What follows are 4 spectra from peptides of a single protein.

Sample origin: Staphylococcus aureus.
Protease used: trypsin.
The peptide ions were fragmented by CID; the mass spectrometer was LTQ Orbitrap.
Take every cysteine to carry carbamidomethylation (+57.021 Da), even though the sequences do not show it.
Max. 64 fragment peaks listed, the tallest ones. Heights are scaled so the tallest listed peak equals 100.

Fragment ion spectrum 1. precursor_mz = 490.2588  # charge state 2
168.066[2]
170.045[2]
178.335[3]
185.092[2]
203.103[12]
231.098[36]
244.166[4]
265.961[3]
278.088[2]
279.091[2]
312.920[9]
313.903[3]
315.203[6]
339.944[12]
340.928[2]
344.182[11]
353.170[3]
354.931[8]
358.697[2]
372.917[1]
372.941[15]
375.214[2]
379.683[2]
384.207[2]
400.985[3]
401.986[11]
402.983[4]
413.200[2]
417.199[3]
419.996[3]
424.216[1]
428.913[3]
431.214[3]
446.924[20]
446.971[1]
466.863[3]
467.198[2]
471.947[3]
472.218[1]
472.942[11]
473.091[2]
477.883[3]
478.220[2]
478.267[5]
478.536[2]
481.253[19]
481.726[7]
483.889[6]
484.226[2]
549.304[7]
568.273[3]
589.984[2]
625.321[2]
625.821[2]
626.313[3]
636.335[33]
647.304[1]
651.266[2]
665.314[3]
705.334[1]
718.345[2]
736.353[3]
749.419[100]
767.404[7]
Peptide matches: {"TELSAYAPK": "99%"}
Ions assigned: 244.166 -> y2, 315.203 -> y3, 478.267 -> y4, 549.304 -> y5, 636.335 -> y6, 749.419 -> y7, 375.214 -> y7²⁺, 231.098 -> b2, 344.182 -> b3, 431.214 -> b4, 665.314 -> b6, 736.353 -> b7, 413.200 -> b4-H2O, 647.304 -> b6-H2O, 718.345 -> b7-H2O, 203.103 -> a2, 481.253 -> precursor-H2O²⁺

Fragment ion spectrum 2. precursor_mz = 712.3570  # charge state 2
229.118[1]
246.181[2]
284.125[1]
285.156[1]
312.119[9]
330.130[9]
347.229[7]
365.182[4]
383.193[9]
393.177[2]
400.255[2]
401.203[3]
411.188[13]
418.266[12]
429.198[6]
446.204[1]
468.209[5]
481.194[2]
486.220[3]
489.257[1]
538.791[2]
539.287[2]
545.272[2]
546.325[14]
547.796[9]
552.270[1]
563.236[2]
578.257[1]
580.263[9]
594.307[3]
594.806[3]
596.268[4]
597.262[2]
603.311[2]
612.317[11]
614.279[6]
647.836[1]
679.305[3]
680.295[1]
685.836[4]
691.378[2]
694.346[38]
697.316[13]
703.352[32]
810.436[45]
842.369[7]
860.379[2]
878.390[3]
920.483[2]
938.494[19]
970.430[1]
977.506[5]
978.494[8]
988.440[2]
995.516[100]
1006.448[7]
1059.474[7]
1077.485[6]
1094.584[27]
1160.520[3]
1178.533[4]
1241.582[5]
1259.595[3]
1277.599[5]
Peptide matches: {"EAEVGQTYQATVK": "99%"}
Ions assigned: 246.181 -> y2, 347.229 -> y3, 418.266 -> y4, 546.325 -> y5, 810.436 -> y7, 938.494 -> y8, 995.516 -> y9, 1094.584 -> y10, 547.796 -> y10²⁺, 612.317 -> y11²⁺, 647.836 -> y12²⁺, 330.130 -> b3, 429.198 -> b4, 486.220 -> b5, 614.279 -> b6, 878.390 -> b8, 1006.448 -> b9, 1077.485 -> b10, 1178.533 -> b11, 1277.599 -> b12, 400.255 -> y4-H2O, 691.378 -> y6-H2O, 920.483 -> y8-H2O, 977.506 -> y9-H2O, 978.494 -> y9-NH3, 489.257 -> y9-H2O²⁺, 538.791 -> y10-H2O²⁺, 539.287 -> y10-NH3²⁺, 603.311 -> y11-H2O²⁺, 312.119 -> b3-H2O, 411.188 -> b4-H2O, 468.209 -> b5-H2O, 596.268 -> b6-H2O, 697.316 -> b7-H2O, 860.379 -> b8-H2O, 988.440 -> b9-H2O, 1059.474 -> b10-H2O, 1160.520 -> b11-H2O, 1259.595 -> b12-H2O, 401.203 -> a4, 703.352 -> precursor-H2O²⁺, 229.118 -> internal EV, 285.156 -> internal VGQ, 393.177 -> internal QTY

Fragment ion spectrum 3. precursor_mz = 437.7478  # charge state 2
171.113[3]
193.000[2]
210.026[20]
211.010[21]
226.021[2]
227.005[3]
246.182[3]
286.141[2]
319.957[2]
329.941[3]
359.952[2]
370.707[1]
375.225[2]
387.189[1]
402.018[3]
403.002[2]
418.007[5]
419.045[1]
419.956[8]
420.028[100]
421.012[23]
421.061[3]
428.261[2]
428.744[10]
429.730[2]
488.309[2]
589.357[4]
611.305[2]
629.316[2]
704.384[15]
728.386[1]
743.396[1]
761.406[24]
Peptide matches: {"IGDTIEVK": "99%"}
Ions assigned: 246.182 -> y2, 375.225 -> y3, 488.309 -> y4, 589.357 -> y5, 704.384 -> y6, 761.406 -> y7, 171.113 -> b2, 286.141 -> b3, 387.189 -> b4, 629.316 -> b6, 728.386 -> b7, 743.396 -> y7-H2O, 611.305 -> b6-H2O, 428.744 -> precursor-H2O²⁺

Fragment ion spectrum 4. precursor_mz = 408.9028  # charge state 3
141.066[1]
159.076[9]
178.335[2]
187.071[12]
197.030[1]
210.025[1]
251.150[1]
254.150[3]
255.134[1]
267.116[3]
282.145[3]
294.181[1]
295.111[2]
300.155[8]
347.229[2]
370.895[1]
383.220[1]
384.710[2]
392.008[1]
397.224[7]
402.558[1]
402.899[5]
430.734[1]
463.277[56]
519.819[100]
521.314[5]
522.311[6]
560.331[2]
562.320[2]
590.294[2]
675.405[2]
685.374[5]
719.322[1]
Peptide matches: {"DALLHISQISK": "99%"}
Ions assigned: 347.229 -> y3, 562.320 -> y5, 675.405 -> y6, 463.277 -> y8²⁺, 519.819 -> y9²⁺, 187.071 -> b2, 300.155 -> b3, 282.145 -> b3-H2O, 430.734 -> b8-H2O²⁺, 159.076 -> a2, 402.899 -> precursor-H2O³⁺, 251.150 -> internal LH

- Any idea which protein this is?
  Polyribonucleotide nucleotidyltransferase (pnp, Q99UJ8).

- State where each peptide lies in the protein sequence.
  TELSAYAPK (550-558), EAEVGQTYQATVK (622-634), DALLHISQISK (650-660), IGDTIEVK (672-679).

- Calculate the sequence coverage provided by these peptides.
  In residues: 41 of 698, or 6%.